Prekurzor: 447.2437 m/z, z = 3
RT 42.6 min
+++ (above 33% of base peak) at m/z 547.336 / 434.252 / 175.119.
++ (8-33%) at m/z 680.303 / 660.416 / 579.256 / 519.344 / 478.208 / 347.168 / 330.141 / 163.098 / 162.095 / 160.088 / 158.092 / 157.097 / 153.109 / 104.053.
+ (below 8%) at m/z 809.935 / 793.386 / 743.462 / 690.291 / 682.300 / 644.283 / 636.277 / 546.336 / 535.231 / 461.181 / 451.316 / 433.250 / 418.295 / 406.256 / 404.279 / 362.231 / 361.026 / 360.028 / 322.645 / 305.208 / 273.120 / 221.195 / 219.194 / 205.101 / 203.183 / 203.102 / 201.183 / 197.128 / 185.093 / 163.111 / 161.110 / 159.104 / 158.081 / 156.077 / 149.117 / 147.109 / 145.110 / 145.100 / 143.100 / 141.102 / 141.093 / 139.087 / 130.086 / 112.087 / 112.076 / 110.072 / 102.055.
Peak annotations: 175.119 [y1], 347.168 [y3], 478.208 [y4], 579.256 [y5], 680.303 [y6], 793.386 [y7], 434.252 [b1], 547.336 [b2], 660.416 [b3], 158.092 [y1-NH3], 273.120 [y2-NH3], 330.141 [y3-NH3], 461.181 [y4-NH3], 743.462 [b4-H2O], 406.256 [a1], 519.344 [a2], 185.093 [int TT-H2O], 203.102 [int TT], 102.055 [imm(E)], 104.053 [imm(M)], 112.087 [imm(R-NH3)]
Likeliest peptide: (+304.21)-ELLTTMGDR
Posterior probability: 99%
Precursor error: -2.0 ppm
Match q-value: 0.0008

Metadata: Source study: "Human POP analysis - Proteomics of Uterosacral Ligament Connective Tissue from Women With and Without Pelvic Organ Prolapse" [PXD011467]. Sampled organism(s): Homo sapiens. Tissue ground in liquid nitrogen, extracted in SDS/DTT/Tris buffer at 95 °C with sonication, tryptic digestion, iTRAQ labelling, LC-MS/MS on a Q Exactive. Sample details: material: uterosacral ligament connective tissue. The protease used was trypsin. Mass spectrometer: Q Exactive.